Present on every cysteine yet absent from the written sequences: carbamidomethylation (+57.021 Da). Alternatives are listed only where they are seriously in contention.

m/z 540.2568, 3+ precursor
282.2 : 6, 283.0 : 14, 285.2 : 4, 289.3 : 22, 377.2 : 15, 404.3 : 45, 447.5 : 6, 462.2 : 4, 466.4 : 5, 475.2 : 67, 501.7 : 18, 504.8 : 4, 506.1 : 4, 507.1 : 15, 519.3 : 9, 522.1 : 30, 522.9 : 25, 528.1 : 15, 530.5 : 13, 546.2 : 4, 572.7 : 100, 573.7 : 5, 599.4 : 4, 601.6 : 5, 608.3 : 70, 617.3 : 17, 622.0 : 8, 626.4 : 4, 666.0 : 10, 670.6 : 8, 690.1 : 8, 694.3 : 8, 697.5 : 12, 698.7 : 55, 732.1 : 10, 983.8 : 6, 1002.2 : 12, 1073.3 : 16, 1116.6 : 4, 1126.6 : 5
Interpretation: GVGYGPGGASGAAAAADGGR
P(correct): 90%
PTMs: none; Matched intensity: 61%; Bonds covered: 8 of 19; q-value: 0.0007; Neutral mass: 1617.749 Da; Order not fixed by the main ion series: G1-V2, G3-Y4, G5-A12, G18-R20
Peak labels:
b15++	572.7
b16++	608.3
y5	475.2
y4	404.3
y3	289.3
b13++	501.7
y7	617.3
b14	1073.3
b4	377.2
b17++	666.0
y18++	732.1
b18++ or y17-H2O++	694.3
y16++	622.0
b12++	466.4
b15-H2O	1126.6
y6	546.2

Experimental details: Taxon: Nephila pilipes. Conditions of this sample: material: dragline silk. Digestion enzyme: trypsin. Mass spectrometer used: LTQ Orbitrap. Fragments were measured at unit resolution, so match them within 0.5 m/z.